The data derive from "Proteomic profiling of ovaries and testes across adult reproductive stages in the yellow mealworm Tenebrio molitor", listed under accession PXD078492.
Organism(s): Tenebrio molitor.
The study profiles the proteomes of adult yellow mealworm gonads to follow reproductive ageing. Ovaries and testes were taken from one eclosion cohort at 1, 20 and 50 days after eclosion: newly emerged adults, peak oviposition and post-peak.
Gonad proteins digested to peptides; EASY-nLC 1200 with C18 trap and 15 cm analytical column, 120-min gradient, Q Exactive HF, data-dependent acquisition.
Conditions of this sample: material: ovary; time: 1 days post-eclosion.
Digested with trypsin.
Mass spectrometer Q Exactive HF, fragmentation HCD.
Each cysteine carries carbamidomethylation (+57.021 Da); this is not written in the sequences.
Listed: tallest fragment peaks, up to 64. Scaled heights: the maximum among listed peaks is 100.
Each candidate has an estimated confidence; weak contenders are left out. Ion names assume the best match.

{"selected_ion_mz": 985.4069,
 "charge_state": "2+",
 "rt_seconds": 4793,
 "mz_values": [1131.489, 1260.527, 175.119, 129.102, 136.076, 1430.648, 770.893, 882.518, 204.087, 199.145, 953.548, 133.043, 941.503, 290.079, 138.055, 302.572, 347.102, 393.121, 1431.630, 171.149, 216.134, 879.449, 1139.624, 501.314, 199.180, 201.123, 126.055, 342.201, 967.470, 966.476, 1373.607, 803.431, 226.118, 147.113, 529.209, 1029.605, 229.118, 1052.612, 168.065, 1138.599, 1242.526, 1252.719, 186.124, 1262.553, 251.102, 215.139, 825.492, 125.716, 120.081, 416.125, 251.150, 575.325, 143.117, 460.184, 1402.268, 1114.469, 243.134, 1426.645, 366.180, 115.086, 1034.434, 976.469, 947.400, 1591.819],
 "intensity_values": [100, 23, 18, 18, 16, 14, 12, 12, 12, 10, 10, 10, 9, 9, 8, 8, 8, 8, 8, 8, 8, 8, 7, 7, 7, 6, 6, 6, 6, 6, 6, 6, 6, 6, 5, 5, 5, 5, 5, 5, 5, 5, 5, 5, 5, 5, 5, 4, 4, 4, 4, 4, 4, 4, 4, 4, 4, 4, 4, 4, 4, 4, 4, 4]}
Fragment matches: y1 +R = 175.12, y7 = 947.40, y8 +S = 1034.43, y9 +P = 1131.49, y10 +E = 1260.53, y11 +L = 1373.61, y12 +G = 1430.65, b2 +YS = 251.10, y9-NH3 = 1114.47, y10-H2O = 1242.53, b3-H2O = 393.12, internal CEG = 347.10, internal CEGL = 460.18, F immonium = 120.08, C(cam) immonium = 133.04, Y immonium = 136.08
Peptide call: YSCEGLEPSSTNCYFR [0.99]
Theoretical neutral mass: 1968.7982 Da; Precursor error: +0.5 ppm; Matched intensity: 43%; Backbone bonds with an ion: 8 of 15; Precursor neutral mass: 1968.799 Da